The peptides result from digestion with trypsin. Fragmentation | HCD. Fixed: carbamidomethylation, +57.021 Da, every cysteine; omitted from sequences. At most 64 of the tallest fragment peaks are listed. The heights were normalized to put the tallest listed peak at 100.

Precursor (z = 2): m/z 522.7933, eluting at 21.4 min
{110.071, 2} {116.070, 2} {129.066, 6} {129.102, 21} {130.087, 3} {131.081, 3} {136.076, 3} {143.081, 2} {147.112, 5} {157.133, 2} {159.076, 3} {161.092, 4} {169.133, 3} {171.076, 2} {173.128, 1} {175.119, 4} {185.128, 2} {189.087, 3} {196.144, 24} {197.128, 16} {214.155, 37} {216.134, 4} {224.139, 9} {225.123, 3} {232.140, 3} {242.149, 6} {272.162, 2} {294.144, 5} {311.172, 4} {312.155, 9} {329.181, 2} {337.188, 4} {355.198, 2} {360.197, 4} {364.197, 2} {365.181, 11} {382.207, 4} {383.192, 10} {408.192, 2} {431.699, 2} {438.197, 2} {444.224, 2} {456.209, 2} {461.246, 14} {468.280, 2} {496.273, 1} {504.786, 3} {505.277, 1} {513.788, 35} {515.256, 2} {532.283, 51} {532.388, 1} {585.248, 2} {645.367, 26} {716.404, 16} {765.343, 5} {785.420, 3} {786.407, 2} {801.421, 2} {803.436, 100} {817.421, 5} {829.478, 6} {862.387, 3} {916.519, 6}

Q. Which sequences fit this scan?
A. QISAIATQGR 99%

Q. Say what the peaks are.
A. 175.119: y1 | 232.140: y2 | 360.197: y3 | 461.246: y4 | 532.283: y5 | 645.367: y6 | 716.404: y7 | 803.436: y8 | 916.519: y9 | 242.149: b2 | 329.181: b3 | 444.224: y4-NH3 | 515.256: y5-NH3 | 785.420: y8-H2O | 786.407: y8-NH3 | 224.139: b2-H2O | 225.123: b2-NH3 | 311.172: b3-H2O | 312.155: b3-NH3 | 382.207: b4-H2O | 383.192: b4-NH3 | 496.273: b5-NH3 | 214.155: a2 | 513.788: prec-H2O^2+ | 131.081: int(SA-CO) | 157.133: int(AI-CO) | 159.076: int(SA) | 185.128: int(AI) | 272.162: int(ISA)

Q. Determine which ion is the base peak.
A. It is y8 at m/z 803.436: the last 8 residues (SAIATQGR), charge 1+.

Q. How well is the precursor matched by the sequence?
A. The calculated m/z is 522.7935, so the error is -0.3 ppm.

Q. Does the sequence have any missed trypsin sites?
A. Zero missed sites.